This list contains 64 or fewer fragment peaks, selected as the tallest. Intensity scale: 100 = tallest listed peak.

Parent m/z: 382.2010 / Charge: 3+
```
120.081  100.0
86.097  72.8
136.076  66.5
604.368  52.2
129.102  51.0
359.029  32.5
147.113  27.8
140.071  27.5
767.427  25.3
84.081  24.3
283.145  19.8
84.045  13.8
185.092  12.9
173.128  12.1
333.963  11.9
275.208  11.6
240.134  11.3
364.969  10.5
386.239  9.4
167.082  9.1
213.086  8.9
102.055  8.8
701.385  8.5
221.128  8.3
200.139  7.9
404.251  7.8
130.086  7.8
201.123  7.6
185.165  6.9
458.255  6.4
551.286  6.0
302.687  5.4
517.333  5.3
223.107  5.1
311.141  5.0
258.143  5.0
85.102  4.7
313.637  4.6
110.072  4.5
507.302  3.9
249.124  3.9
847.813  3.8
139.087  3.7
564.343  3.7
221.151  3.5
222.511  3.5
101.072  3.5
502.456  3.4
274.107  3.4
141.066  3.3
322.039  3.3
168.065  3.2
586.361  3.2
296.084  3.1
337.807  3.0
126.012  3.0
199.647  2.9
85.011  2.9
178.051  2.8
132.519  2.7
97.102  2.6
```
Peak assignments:
y1	147.11
y2	275.21
y3	404.25
y4	517.33
y5	604.37
y5++	302.69
y6	767.43
y1-H2O	129.10
y1-NH3	130.09
y3-H2O	386.24
y5-H2O	586.36
b2-H2O	213.09
a1	102.06
internal SI-CO	173.13
internal SI	201.12
internal TF-CO	221.13
internal EK-H2O	240.13
internal TF	249.12
internal EK	258.14
internal FY-CO	283.15
internal FY	311.14
E-H2O immonium	84.05
K-NH3 immonium	84.08
L/I immonium	86.10
F immonium	120.08
Y immonium	136.08
Proposed peptides:
#1 ETFYSIEKK 99%
Modified residues: none; Monoisotopic mass: 1143.5812 Da; Share of listed intensity explained: 72%; Cleavages seen: 6 of 8; Observed mass: 1143.581 Da

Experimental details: Species of origin: Flavobacterium johnsoniae. Protease: trypsin. Measured on Q Exactive Plus. Fragment peaks have been charge-reduced to 1+ wherever their charge could be determined.